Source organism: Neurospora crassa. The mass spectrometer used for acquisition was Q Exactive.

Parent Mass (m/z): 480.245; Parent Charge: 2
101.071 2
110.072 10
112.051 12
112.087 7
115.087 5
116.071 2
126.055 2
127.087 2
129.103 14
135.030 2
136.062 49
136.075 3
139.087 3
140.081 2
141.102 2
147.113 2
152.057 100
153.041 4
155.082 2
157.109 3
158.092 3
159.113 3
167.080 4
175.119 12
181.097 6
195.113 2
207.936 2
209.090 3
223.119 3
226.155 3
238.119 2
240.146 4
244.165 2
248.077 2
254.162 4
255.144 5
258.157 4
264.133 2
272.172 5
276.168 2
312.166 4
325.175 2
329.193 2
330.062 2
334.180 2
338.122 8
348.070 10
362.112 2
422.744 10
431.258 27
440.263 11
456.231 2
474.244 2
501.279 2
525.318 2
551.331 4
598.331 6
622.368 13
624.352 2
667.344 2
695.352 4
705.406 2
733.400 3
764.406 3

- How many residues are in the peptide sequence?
  It has 8 residues.

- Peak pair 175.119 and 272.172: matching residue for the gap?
  The gap equals 97.053 and corresponds to proline (P), which has a residue mass of 97.053.

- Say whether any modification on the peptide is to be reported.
  Yes. Modification list: phosphorylation on T2.

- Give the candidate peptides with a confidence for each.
  RT(ph)PPVGPR, almost certain

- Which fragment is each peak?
  175.119 y1
272.172 y2
329.193 y3
525.318 y5
622.368 y6
338.122 b2
157.109 y1-18
158.092 y1-17
254.162 y2-18
255.144 y2-17
312.166 y3-17
705.406 y7-98
240.146 b2-98
431.258 p-98(2+)
112.087 imm. R-17

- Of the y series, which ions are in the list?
  y1, y2, y3, y5 and y6.

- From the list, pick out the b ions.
  b2.

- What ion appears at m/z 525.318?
  At m/z 525.318: y5, corresponding to the last 5 residues (PVGPR), charge 1+.